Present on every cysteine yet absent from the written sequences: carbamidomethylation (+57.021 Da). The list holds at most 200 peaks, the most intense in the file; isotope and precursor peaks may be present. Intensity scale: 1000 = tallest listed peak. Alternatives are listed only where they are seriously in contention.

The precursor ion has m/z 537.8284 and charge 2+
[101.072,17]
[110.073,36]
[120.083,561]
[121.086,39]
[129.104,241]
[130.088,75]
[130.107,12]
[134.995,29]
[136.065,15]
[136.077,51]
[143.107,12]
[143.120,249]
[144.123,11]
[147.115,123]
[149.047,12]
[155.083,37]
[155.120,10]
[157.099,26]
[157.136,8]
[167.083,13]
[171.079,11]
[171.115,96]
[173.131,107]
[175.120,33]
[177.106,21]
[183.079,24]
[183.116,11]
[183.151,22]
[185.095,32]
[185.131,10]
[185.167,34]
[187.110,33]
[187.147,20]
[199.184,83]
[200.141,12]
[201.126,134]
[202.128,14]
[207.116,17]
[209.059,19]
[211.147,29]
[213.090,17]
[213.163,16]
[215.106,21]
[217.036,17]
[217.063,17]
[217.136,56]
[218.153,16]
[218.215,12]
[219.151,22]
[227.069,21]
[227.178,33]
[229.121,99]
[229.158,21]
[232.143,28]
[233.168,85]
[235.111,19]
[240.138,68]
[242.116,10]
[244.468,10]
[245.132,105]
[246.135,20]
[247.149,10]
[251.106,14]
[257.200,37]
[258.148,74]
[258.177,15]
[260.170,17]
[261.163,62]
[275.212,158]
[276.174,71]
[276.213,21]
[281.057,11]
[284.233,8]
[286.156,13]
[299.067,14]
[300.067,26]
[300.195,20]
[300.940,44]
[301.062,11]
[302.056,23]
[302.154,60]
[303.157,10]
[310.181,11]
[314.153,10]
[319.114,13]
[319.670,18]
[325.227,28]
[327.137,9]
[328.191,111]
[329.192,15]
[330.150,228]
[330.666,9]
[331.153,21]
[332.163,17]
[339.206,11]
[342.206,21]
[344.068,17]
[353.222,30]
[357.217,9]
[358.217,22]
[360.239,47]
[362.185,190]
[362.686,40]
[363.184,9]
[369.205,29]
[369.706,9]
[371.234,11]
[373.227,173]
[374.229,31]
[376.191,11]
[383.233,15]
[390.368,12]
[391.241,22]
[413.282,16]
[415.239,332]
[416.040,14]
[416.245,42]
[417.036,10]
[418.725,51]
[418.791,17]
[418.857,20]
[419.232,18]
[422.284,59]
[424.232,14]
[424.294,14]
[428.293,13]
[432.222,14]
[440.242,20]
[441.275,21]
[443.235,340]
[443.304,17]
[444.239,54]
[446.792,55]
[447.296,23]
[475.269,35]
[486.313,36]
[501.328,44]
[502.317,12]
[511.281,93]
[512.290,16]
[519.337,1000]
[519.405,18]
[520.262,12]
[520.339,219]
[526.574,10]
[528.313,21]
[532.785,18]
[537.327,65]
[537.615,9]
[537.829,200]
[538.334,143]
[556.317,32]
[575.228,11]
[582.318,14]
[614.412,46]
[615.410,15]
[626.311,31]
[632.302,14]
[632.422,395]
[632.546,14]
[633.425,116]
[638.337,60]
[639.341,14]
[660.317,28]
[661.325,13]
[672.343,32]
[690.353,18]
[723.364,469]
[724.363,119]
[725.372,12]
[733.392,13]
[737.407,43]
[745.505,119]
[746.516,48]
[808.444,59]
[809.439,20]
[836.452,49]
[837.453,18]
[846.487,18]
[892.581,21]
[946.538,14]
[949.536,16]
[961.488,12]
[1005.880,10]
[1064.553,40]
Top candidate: (pyro)-QAFLLPFKK
Confidence: 0.99
Modifications: cyclisation to pyroglutamate on the N-terminus; Elemental formula: C55H83N11O11; Calculated mass: 1073.6274 Da; Error: +13.8 ppm; Bond coverage: 7 of 8; From protein: DNA-directed RNA polymerase subunit beta' (rpoC, P77839); Protein positions: 609-617; Observed mass: 1073.642 Da; Order not shown by the fragments: Q1-A2
Interpreted peaks: 147.12 y1, 275.21 y2, 422.28 y3, 519.34 y4, 260.17 y4(2+), 632.42 y5, 745.51 y6, 892.58 y7, 446.79 y7(2+), 183.08 b2, 330.15 b3, 443.24 b4, 556.32 b5, 129.10 y1-18, 130.09 y1-17, 257.20 y2-18, 501.33 y4-18, 155.08 a2, 302.15 a3, 415.24 a4, 537.83 p(2+), 183.15 int(LP-28), 199.18 int(LL-28), 211.15 int(LP), 217.14 int(PF-28), 227.18 int(LL), 233.17 int(FL-28), 245.13 int(PF), 261.16 int(FL), 276.17 int(FK), 358.22 int(LPF), 373.23 int(PFK), 486.31 int(LPFK), 101.07 immonium Q, 120.08 immonium F, 121.09 immonium F isotope, 130.11 y1-18 isotope, 246.14 int(PF) isotope, 276.21 y2 isotope, 303.16 a3 isotope, 331.15 b3 isotope, 374.23 int(PFK) isotope, 416.25 a4 isotope, 444.24 b4 isotope, 447.30 y7(2+) isotope, 520.34 y4 isotope, 538.33 p(2+) isotope, 633.43 y5 isotope

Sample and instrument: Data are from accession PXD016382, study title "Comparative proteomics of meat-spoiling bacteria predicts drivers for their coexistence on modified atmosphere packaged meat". Enzymatic digestion was performed using trypsin. Instrument = Q Exactive HF-X; fragmentation = HCD.